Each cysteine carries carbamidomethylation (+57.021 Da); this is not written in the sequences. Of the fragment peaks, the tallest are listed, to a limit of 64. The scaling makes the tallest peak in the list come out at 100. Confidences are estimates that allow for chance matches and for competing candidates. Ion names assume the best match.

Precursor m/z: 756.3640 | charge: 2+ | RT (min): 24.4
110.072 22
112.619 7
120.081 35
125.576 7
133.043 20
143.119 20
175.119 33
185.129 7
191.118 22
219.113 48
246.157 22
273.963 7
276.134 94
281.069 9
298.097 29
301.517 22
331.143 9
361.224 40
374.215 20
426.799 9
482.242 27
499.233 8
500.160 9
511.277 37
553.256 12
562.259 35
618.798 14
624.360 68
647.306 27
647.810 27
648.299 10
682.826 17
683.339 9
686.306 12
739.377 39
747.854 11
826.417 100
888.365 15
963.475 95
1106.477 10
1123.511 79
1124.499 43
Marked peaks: 110.072 imm H, 120.081 imm F, 133.043 imm C(cam), 175.119 y1, 191.118 a2, 219.113 b2, 246.157 y2, 276.134 b3, 298.097 int(CH), 331.143 int(GIC), 374.215 y3, 482.242 y8 2+, 511.277 y4, 553.256 y9-H2O 2+, 562.259 y9 2+, 618.798 y10 2+, 624.360 y5, 647.306 y11 2+, 647.810 y11 2+ M+1, 682.826 y12 2+, 686.306 b6, 739.377 y6, 747.854 precursor-NH3 2+, 826.417 y7, 888.365 b8, 963.475 y8, 1106.477 y9-NH3, 1123.511 y9
Candidate peptides:
* FAGICHSDIHQAR: very strong
Cleavages seen: 12 of 12
Neutral mass: 1510.713 Da
Stretches of unproven order: none

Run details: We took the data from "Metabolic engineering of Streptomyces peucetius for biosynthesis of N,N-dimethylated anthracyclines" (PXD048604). The material is from Streptomyces peucetius subsp. caesius. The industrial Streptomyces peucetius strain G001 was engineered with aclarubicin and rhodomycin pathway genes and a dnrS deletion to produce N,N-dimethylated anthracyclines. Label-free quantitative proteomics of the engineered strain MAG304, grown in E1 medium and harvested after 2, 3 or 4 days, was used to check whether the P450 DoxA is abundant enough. Biomass lysed in SDS buffer, chloroform-methanol precipitation, RapiGest, DTT/iodoacetamide, trypsin digestion, StageTip C18 desalting; nanoLC (HSS T3 C18) on Q Exactive HF, positive DDA, MaxQuant LFQ. Proteolytic enzyme: trypsin. Setup: Q Exactive HF, HCD.